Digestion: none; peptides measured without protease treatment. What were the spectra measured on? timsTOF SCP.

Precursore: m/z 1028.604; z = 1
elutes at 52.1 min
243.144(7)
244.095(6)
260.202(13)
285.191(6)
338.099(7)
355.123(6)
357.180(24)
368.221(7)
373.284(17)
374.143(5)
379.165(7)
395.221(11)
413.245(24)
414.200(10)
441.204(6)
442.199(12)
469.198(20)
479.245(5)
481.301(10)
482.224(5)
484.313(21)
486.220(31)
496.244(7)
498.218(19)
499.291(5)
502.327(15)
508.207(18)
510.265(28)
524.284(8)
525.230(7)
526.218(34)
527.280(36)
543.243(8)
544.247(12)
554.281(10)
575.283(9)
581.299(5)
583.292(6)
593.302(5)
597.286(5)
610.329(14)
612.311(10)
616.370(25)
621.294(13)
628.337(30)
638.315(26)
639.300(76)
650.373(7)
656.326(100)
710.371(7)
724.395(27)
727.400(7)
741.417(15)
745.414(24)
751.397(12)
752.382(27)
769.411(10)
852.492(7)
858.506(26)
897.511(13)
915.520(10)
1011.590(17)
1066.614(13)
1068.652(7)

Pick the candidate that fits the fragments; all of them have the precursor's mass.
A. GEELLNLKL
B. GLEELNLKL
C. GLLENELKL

Answer C: GLLENELKL.

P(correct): 0.99
Labelled peaks: 244.10 is internal EN, 260.20 is y2, 357.18 is internal LEN, 373.28 is y3, 395.22 is b4-H2O, 413.25 is b4, 484.31 is y4-H2O, 486.22 is internal LENE, 499.29 is a5, 502.33 is y4, 510.27 is b5-NH3, 527.28 is b5, 616.37 is y5, 628.34 is a6, 638.32 is b6-H2O, 639.30 is b6-NH3, 656.33 is b6, 727.40 is y6-H2O, 741.42 is a7, 745.41 is y6, 751.40 is b7-H2O, 752.38 is b7-NH3, 769.41 is b7, 858.51 is y7, 897.51 is b8, 1011.59 is p-NH3